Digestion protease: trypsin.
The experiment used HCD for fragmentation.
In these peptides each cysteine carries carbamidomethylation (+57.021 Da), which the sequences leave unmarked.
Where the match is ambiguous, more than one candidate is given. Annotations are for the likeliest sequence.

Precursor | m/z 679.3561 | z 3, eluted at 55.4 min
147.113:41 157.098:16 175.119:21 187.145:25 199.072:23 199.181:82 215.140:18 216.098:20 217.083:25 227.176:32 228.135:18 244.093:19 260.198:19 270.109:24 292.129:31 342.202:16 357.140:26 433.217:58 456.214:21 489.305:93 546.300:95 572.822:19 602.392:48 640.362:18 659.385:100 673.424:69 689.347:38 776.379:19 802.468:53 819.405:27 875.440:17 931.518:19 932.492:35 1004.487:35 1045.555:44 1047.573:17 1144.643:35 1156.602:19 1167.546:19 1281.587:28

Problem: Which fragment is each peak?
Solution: 147.113 [y1] | 199.181 [a2] | 227.176 [b2] | 260.198 [y2] | 342.202 [b3] | 489.305 [y5] | 602.392 [y6] | 673.424 [y7] | 802.468 [y8] | 931.518 [y9] | 1045.555 [y10]

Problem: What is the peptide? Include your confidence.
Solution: LIDTASVYQNEEAIGTAIK [0.99]